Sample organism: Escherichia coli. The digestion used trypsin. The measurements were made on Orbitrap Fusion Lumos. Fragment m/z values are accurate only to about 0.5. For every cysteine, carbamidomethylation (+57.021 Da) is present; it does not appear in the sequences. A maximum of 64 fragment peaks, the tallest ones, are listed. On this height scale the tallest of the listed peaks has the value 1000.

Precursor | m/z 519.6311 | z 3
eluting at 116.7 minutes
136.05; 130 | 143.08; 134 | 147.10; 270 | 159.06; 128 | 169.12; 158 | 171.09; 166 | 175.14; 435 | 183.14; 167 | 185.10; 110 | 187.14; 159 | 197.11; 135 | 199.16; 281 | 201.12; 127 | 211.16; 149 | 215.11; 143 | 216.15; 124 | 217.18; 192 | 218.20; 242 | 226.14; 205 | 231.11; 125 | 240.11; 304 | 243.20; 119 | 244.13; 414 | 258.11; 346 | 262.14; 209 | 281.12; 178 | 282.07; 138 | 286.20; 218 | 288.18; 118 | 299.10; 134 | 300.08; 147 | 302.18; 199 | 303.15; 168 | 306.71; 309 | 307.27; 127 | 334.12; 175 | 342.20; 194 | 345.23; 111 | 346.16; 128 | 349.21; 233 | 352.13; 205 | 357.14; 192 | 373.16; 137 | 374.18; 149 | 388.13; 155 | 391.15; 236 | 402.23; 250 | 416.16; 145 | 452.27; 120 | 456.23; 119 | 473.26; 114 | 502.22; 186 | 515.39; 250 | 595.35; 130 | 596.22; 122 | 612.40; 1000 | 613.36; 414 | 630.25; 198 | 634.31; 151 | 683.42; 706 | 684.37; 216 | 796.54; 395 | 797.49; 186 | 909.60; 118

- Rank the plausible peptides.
  1. EQFNELIAPLVKR (99%)

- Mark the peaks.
  175.14  y1+
240.11  b2-H2O+
258.11  b2+
286.20  y2-NH3+
306.71  y5++
342.20  y6++
388.13  b3-NH3+
402.23  y3+
473.26  b8++
502.22  b4-NH3+
515.39  y4+
595.35  y5-NH3+
612.40  y5+
613.36  y5+ isotope
630.25  b5-H2O+
683.42  y6+
684.37  y6+ isotope
796.54  y7+
797.49  y7+ isotope
909.60  y8+

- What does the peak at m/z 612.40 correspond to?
  m/z 612.40 is identified as y5+, representing the last 5 residues (PLVKR), charge 1+.

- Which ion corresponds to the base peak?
  m/z: 612.40 | Ion: y5+ | Description: the last 5 residues (PLVKR), charge 1+